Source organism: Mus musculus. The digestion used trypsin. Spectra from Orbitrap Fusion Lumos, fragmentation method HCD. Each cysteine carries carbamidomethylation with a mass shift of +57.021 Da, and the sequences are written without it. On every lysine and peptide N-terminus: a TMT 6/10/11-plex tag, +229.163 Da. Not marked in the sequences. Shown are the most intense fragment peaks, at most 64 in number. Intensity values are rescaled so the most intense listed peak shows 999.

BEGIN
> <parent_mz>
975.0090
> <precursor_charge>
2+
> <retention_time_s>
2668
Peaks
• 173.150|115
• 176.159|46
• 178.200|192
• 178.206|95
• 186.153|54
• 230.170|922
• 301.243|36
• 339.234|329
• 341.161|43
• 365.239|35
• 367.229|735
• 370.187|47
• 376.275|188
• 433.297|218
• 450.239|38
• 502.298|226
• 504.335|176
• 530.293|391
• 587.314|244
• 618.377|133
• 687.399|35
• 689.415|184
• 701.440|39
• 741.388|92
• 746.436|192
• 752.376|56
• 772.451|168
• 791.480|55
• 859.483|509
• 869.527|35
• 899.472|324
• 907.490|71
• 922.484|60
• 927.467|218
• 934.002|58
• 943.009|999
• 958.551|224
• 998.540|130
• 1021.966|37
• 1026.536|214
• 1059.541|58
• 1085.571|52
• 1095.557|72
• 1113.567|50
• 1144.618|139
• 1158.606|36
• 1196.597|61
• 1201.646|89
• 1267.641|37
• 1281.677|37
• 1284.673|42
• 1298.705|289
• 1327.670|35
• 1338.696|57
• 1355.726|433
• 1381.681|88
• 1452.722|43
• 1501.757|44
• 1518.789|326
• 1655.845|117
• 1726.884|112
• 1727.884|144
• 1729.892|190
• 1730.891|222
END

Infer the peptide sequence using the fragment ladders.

For the precursor at m/z 975.0090 in charge state 2+, the neutral mass is 1948.003 Da.

The y series goes from the C-terminus, and its starting value is water plus a proton (19.018):
y1 376.275: +357.257 = K(+229.16)
y2 433.297: +57.022 = G
y3 504.335: +71.038 = A
y4 618.377: +114.042 = N
y5 689.415: +71.038 = A
Step from the final y ion to the whole peptide (MH+): 1259.60 = residues not identified by this step

b-ion ladder, read starting at the N-terminus, from a single proton (1.007):
b1 367.229: +366.222 = H with the terminal +229.16
b2 530.293: +163.064 = Y
b3 587.314: +57.021 = G
b5 741.388: +154.074 = perhaps G + P (order unknown)
b6 927.467: +186.079 = W
b7 1026.536: +99.069 = V
b8 1113.567: +87.031 = S

Given the precursor mass, the b ion at 1113.567 and the y ion at 689.415 break bonds that are 147.04 apart: M(+15.99)

Partial sequence: HYG{154.074}WVSM(ox)ANAGK.

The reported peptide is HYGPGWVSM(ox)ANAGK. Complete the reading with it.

PG accounts for the 154.074 gap (calc. 154.074).
Calculated mass 1948.003 Da; observed 1948.003 Da.

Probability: 0.99
Fragment assignments: p-CH4SO++ = 943.01, tag ion = 230.17, b1 = 367.23, y7-CH4SO = 859.48, y12-CH4SO = 1355.73, b2 = 530.29, a1 = 339.23, y13-CH4SO = 1518.79, a6 = 899.47, y11-CH4SO = 1298.71, b3 = 587.31, a2 = 502.30, y8-CH4SO = 958.55, y2 = 433.30, b6 = 927.47, b7 = 1026.54, y1 = 376.28, y5 = 689.42, y3 = 504.34, y6-CH4SO = 772.45, y4 = 618.38, a7 = 998.54, b5 = 741.39, y10-CH4SO = 1201.65, b11-CH4SO = 1381.68, b8-H2O = 1095.56, b9-CH4SO = 1196.60, a8 = 1085.57, b8 = 1113.57, b12-CH4SO = 1452.72, internal PGW = 341.16, b10-CH4SO = 1267.64